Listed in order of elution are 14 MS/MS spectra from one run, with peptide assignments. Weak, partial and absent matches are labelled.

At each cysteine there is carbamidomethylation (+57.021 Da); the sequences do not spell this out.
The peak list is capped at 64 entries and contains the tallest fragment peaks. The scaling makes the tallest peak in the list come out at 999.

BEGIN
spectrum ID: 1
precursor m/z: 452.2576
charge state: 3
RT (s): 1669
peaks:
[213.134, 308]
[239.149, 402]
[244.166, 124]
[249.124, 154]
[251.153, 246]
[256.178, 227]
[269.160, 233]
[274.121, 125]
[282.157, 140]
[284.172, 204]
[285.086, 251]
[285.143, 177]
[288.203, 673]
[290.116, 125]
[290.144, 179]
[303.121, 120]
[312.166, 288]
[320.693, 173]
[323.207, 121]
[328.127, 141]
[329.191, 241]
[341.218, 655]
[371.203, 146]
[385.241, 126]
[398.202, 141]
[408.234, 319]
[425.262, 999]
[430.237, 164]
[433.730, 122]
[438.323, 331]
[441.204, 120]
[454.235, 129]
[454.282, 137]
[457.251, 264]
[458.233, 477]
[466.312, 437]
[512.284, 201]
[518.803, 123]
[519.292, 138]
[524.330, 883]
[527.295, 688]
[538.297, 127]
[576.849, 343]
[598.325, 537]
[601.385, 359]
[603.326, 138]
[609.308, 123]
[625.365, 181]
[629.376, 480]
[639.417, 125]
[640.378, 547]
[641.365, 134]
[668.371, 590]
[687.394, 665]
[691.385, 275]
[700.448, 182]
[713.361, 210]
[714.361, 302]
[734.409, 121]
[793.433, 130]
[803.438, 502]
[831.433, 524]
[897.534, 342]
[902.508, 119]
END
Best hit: SDVRPLYVHLR (confident)
Chemical formula: C61H99N19O16 | Share of listed intensity explained: 46%
Peak annotations: {"y3 2+": 213.13, "y2": 288.20, "DVR internal": 371.20, "y3-NH3": 408.23, "y3": 425.26, "a4": 430.24, "b4-NH3": 441.20, "b4": 458.23, "VRPL internal": 466.31, "y8-NH3 2+": 518.80, "y4": 524.33, "y9 2+": 576.85, "y10-H2O 2+": 625.37, "a6": 640.38, "b6": 668.37, "y5": 687.39, "a7": 803.44, "b7": 831.43, "y7": 897.53}

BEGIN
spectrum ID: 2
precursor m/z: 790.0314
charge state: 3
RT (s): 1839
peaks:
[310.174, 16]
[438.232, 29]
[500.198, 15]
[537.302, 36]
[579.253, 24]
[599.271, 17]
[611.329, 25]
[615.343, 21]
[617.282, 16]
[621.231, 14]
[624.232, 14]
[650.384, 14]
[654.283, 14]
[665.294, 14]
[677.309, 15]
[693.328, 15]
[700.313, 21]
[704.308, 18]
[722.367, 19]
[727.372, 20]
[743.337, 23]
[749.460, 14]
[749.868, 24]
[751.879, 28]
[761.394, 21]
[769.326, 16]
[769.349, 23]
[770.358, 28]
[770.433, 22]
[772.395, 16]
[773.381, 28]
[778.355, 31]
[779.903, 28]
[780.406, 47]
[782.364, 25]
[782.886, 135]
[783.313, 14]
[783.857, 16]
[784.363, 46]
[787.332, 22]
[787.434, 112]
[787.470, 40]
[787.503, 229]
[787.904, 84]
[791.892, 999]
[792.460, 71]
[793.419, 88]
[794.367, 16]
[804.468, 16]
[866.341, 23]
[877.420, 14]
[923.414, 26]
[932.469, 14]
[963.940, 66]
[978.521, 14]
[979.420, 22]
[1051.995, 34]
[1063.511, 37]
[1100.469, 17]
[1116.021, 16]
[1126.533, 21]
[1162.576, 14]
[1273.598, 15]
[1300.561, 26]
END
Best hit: HQDQDQNPENDKDPYGNLLK (fairly confident)
Chemical formula: C99H150N30O38 | Share of listed intensity explained: 10%
Peak annotations: {"b5": 624.23, "y13 2+": 751.88, "precursor-NH3 3+": 784.36, "y7-NH3": 787.43, "y7": 804.47, "b7": 866.34, "y18 2+": 1052.00, "y19 2+": 1116.02}

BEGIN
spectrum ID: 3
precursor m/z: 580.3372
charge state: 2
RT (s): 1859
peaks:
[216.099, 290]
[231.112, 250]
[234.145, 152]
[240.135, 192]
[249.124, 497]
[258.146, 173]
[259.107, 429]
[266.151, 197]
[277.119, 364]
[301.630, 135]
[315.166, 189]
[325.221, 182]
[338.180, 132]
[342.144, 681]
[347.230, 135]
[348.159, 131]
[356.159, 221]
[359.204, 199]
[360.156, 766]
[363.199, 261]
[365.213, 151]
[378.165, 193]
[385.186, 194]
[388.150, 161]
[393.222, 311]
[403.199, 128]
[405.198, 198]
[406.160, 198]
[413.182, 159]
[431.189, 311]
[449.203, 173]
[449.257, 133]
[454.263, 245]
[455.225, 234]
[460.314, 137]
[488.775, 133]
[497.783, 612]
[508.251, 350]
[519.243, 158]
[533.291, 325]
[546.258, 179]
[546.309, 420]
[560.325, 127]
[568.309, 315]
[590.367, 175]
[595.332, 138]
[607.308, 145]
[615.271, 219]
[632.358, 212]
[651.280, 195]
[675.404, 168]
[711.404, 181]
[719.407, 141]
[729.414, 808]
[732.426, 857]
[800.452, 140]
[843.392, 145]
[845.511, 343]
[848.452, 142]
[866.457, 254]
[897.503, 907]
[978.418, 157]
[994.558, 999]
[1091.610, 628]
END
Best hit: SGAVLGSQTVLK (fairly confident)
Chemical formula: C50H90N14O17 | Share of listed intensity explained: 11%
Peak annotations: {"b3": 216.10, "b4": 315.17, "y4": 460.31, "y6": 675.40, "y7": 732.43, "y8": 845.51}

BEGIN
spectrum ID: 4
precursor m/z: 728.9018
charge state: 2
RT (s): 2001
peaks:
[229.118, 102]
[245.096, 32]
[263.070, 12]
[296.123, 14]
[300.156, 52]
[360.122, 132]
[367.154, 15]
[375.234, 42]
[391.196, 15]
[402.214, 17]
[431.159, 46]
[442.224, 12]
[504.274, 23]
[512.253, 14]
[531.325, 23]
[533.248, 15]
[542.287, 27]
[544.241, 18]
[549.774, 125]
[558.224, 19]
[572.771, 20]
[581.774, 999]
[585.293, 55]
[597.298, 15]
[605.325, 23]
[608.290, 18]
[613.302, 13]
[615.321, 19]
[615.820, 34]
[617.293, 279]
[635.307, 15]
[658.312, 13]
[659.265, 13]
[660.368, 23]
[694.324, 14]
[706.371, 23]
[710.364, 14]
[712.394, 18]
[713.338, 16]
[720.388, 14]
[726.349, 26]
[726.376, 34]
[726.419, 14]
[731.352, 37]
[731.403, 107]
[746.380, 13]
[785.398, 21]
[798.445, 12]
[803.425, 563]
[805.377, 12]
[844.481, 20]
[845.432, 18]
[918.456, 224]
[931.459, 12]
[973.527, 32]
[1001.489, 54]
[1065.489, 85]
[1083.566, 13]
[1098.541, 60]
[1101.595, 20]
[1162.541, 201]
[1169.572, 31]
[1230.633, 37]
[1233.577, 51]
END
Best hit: LIEQEAIELKDR (fairly confident)
Chemical formula: C63H109N17O22 | Share of listed intensity explained: 5%
Peak annotations: {"y4": 531.33, "y10 2+": 615.82, "y5": 660.37, "precursor-NH3 2+": 720.39, "y7": 844.48, "y8": 973.53, "y9": 1101.60, "y10": 1230.63}

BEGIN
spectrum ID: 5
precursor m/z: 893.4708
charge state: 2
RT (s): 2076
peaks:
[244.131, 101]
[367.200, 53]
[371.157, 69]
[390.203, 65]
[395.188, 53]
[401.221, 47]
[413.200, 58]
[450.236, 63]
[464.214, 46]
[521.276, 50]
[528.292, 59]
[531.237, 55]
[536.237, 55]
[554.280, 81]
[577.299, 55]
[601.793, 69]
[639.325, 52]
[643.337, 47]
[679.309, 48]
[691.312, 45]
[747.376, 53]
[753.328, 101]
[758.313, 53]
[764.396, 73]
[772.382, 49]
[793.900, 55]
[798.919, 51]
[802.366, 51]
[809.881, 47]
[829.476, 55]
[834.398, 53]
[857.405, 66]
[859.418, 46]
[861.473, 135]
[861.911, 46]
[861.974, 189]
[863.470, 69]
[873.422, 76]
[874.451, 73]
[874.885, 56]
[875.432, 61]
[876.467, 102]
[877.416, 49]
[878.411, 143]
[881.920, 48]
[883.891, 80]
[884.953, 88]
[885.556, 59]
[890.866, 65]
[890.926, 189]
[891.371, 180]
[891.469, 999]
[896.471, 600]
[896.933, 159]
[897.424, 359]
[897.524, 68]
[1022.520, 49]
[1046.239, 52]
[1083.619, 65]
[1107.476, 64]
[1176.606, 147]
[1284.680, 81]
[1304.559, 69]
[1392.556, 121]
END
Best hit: GVMITHGNLVATAAGVM(ox)K (fairly confident)
Chemical formula: C76H132N22O23S2 | Share of listed intensity explained: 17%
Peak annotations: {"b4": 401.22, "y4": 450.24, "y5": 521.28, "b6": 639.33, "y8-NH3": 747.38, "y8": 764.40, "precursor-CH4SO 2+": 861.47, "precursor-CH4SO 2+ isotope": 861.97, "y9": 863.47, "precursor-NH3 2+": 884.95, "y12-CH4SO": 1083.62, "b12-H2O": 1176.61, "y13": 1284.68}

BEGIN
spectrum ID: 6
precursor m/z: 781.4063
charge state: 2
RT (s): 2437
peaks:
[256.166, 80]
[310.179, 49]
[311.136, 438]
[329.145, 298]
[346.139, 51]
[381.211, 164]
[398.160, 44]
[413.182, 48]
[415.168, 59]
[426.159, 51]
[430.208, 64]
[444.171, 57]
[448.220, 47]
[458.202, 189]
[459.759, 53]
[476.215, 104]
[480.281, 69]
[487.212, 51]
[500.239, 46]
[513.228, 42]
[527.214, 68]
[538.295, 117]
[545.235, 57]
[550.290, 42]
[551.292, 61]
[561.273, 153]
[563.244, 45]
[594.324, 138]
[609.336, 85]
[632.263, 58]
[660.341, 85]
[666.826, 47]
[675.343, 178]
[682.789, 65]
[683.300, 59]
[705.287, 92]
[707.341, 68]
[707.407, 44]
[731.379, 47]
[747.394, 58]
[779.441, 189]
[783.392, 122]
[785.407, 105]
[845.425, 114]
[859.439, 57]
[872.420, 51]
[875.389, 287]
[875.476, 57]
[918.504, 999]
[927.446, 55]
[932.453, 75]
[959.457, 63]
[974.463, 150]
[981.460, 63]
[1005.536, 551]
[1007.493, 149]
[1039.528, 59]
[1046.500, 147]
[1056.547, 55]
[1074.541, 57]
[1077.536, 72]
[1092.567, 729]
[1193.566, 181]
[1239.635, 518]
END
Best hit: ALAIFNSNAVGNGSAR (fairly confident)
Chemical formula: C66H108N22O22 | Share of listed intensity explained: 10%
Peak annotations: {"b3": 256.17, "y6": 561.27, "y7": 660.34, "y8": 731.38, "y9": 845.43, "y10": 932.45, "y11": 1046.50, "y12": 1193.57}

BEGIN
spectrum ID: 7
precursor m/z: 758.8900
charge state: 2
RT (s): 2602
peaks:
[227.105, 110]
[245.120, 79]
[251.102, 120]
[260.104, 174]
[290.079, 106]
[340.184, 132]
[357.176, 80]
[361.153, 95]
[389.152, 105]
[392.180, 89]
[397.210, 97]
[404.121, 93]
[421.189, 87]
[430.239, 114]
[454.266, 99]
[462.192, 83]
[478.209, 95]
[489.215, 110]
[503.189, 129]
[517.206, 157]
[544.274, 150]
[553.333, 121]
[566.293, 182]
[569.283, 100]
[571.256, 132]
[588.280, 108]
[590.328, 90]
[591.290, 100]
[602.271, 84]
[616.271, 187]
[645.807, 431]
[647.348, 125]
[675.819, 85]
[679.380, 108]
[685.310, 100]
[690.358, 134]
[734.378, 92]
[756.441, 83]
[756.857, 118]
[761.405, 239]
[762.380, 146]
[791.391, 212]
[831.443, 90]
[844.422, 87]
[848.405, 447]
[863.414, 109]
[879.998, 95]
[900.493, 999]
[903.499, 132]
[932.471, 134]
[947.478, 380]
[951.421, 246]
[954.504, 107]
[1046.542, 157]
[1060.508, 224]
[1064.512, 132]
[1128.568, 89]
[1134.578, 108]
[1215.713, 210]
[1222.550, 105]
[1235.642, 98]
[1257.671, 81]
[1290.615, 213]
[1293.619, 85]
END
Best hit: ILPEICGPETYPK (fairly confident)
Chemical formula: C69H109N15O21S | Share of listed intensity explained: 15%
Peak annotations: {"y10-H2O 2+": 588.28, "y11 2+": 645.81, "y6": 734.38, "y7": 791.39, "y8": 951.42, "y9": 1064.51, "y11": 1290.62}

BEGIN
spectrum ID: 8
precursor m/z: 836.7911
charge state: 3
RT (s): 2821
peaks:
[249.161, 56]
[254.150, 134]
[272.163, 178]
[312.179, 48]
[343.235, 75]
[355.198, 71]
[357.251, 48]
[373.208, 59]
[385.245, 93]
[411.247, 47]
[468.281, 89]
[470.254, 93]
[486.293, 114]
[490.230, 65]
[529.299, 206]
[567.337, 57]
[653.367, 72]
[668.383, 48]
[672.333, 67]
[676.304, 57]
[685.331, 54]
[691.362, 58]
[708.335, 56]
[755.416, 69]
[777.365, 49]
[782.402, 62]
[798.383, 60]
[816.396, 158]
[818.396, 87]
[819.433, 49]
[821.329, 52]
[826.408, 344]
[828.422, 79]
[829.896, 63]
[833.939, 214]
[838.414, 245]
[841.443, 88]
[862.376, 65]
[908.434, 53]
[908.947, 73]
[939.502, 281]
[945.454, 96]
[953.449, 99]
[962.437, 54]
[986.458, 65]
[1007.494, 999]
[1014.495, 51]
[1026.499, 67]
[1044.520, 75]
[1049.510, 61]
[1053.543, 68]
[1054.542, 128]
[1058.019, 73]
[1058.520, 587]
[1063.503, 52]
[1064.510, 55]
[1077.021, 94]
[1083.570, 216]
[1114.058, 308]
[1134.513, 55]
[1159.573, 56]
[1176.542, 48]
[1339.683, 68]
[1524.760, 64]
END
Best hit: ERPVGPPLEVEVPFRPPPGDPVK (tentative)
Peak annotations: {"y3": 343.24, "y7 2+": 355.20, "y12 2+": 653.37, "b20 2+": 1083.57}

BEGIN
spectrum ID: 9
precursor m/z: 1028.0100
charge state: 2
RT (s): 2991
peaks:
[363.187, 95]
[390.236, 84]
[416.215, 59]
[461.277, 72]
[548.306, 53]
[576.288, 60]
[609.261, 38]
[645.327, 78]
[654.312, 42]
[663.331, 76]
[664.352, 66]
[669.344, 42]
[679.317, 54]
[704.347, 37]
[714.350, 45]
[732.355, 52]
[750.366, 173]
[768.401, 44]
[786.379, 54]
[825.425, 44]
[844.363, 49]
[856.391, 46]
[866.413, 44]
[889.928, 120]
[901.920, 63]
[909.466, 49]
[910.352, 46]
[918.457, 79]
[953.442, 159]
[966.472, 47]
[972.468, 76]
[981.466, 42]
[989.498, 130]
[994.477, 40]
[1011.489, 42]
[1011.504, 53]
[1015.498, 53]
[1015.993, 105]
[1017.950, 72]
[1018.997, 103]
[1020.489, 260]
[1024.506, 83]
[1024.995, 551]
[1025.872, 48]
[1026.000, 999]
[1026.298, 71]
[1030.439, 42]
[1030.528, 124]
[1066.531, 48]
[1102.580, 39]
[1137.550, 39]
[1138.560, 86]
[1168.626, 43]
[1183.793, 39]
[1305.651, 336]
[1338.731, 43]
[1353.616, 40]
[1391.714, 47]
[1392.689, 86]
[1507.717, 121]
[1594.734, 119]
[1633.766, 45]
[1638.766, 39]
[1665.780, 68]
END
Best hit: YLLASDSPAALSSDTSITDK (confident)
Chemical formula: C88H143N21O35 | Share of listed intensity explained: 37%
Peak annotations: {"y3": 363.19, "b3": 390.24, "b4": 461.28, "b5": 548.31, "b6-H2O": 645.33, "b6": 663.33, "y6": 664.35, "b7-H2O": 732.36, "b7": 750.37, "y8": 866.41, "y18 2+": 889.93, "b9": 918.46, "y9": 953.44, "b10": 989.50, "precursor-H2O 2+": 1019.00, "y10": 1066.53, "b11": 1102.58, "y11": 1137.55, "y13": 1305.65, "y14": 1392.69, "y15": 1507.72, "y16": 1594.73, "y17": 1665.78}

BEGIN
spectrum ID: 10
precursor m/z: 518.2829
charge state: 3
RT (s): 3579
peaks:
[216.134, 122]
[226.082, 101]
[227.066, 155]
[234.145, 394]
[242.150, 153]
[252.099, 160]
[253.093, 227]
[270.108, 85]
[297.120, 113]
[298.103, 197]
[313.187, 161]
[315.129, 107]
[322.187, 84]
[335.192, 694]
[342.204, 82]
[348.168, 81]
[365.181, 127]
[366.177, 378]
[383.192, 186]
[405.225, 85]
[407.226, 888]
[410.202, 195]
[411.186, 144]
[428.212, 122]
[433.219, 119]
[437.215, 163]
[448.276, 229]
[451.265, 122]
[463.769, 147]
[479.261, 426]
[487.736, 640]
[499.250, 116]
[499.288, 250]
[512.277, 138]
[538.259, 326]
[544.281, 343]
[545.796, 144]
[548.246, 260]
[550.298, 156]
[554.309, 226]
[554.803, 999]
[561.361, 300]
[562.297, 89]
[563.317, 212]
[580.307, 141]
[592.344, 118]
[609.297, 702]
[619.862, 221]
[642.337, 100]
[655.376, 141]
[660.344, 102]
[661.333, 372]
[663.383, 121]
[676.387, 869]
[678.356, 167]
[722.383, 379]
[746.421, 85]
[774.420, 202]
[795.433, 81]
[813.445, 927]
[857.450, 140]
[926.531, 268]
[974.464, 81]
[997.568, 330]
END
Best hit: QDALQALHDLITSK (confident)
Chemical formula: C67H113N19O23 | Share of listed intensity explained: 80%
Peak annotations: {"y2-H2O": 216.13, "b2-H2O": 226.08, "b2-NH3": 227.07, "y2": 234.15, "LQ internal": 242.15, "HD internal": 253.09, "b3-H2O": 297.12, "b3-NH3": 298.10, "ALQ internal": 313.19, "b3": 315.13, "ALH internal": 322.19, "y3": 335.19, "DLI internal": 342.20, "LHD internal": 366.18, "y7 2+": 407.23, "b4-H2O": 410.20, "b4-NH3": 411.19, "b4": 428.21, "ALHD internal": 437.22, "y4": 448.28, "y8 2+": 463.77, "LHDL internal": 479.26, "b9-H2O 2+": 487.74, "y9 2+": 499.29, "precursor-H2O 3+": 512.28, "b5-H2O": 538.26, "b10-H2O 2+": 544.28, "y10-H2O 2+": 554.31, "y10-NH3 2+": 554.80, "y5": 561.36, "y10 2+": 563.32, "b6-H2O": 609.30, "y11 2+": 619.86, "y12 2+": 655.38, "y6": 676.39, "b7-H2O": 722.38, "y7-H2O": 795.43, "y7": 813.45, "y8": 926.53, "b9-H2O": 974.46, "y9": 997.57}

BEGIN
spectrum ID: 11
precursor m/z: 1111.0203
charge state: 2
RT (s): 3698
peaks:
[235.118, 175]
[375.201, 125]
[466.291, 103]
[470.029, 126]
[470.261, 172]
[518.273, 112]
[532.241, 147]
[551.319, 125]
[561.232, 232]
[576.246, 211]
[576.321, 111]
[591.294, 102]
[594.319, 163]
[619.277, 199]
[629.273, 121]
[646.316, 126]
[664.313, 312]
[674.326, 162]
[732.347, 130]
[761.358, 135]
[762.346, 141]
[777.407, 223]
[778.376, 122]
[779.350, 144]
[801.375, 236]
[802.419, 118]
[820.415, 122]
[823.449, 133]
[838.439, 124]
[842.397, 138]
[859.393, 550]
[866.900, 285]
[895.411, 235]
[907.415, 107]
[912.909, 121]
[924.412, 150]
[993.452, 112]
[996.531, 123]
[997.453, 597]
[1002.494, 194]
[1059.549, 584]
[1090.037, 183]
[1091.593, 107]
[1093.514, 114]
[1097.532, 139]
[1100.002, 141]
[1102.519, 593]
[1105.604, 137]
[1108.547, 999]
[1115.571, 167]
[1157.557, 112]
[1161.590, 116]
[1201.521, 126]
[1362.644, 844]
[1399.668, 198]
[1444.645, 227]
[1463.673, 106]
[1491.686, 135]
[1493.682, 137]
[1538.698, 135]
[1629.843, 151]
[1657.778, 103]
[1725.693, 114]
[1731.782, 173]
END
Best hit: NLFGGPGSEPEDMILTDDVSK (fairly confident)
Chemical formula: C95H149N23O36S | Share of listed intensity explained: 26%
Peak annotations: {"b3": 375.20, "y6": 664.31, "b9": 859.39, "y16 2+": 866.90, "y17 2+": 895.41, "y19 2+": 997.45, "y12": 1362.64, "b14": 1444.65, "y13": 1491.69}

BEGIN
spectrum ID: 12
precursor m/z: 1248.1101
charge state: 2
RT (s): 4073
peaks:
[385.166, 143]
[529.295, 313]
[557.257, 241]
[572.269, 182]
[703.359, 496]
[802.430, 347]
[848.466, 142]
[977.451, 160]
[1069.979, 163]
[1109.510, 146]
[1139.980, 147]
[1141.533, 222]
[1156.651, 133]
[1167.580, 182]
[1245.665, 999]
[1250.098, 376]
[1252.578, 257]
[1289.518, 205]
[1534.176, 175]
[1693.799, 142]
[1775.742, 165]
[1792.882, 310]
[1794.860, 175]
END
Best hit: LTQQEFTEMAWQSIVSSPDVAK (tentative)
Peak annotations: {"y5": 529.30, "y7": 703.36, "y8": 802.43, "b8": 977.45, "b14": 1693.80, "b15": 1792.88}

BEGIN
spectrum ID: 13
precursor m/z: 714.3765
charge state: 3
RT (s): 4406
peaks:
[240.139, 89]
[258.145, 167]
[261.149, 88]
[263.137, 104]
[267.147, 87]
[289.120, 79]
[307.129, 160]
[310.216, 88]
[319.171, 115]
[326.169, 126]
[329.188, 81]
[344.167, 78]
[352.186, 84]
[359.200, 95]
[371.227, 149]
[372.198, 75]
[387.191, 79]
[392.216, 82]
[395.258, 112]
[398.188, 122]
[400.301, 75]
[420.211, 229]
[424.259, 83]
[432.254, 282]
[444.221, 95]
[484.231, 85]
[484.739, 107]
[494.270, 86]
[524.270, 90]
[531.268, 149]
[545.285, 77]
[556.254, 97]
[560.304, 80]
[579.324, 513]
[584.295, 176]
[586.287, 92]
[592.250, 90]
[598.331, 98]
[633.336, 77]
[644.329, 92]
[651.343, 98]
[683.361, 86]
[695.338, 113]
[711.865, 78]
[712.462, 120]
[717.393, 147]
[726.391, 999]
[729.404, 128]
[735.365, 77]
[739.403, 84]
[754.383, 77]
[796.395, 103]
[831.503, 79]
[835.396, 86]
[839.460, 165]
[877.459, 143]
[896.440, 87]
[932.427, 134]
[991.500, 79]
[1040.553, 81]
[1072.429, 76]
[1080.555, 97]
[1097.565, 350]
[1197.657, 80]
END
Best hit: ASVLASDITSVGNSLFFLGSR (fairly confident)
Chemical formula: C95H153N25O31 | Share of listed intensity explained: 38%
Peak annotations: {"b3-H2O": 240.14, "b3": 258.15, "y3": 319.17, "b4": 371.23, "b5-H2O": 424.26, "y4": 432.25, "y5": 579.32, "y12-H2O 2+": 633.34, "b7": 644.33, "y6": 726.39, "b8-H2O": 739.40, "y9": 1040.55, "y10-NH3": 1080.56, "y10": 1097.57}

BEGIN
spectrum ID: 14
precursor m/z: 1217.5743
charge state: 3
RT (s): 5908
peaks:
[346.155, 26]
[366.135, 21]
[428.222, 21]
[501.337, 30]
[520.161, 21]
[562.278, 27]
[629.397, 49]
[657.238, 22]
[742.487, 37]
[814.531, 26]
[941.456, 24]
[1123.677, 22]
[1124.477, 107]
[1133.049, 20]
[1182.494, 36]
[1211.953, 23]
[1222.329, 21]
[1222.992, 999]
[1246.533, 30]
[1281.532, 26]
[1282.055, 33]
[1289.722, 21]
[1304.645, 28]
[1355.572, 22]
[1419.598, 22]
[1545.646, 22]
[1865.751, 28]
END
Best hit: DSWQMWENFSHVAMDVGNIDQAFEAIQQILK (tentative)
Peak annotations: {"y4": 501.34, "y5": 629.40, "y6": 742.49, "b19 2+": 1124.48, "b22 2+": 1281.53, "b24 2+": 1419.60}

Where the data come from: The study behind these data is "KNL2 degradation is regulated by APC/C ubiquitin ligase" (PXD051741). The sample analysed here came from Arabidopsis thaliana. Conditions of this sample: extract: IgG bead affinity purification, in-gel tryptic digest. Enzymatic digestion was performed using trypsin. Tandem mass spectra were obtained on maXis.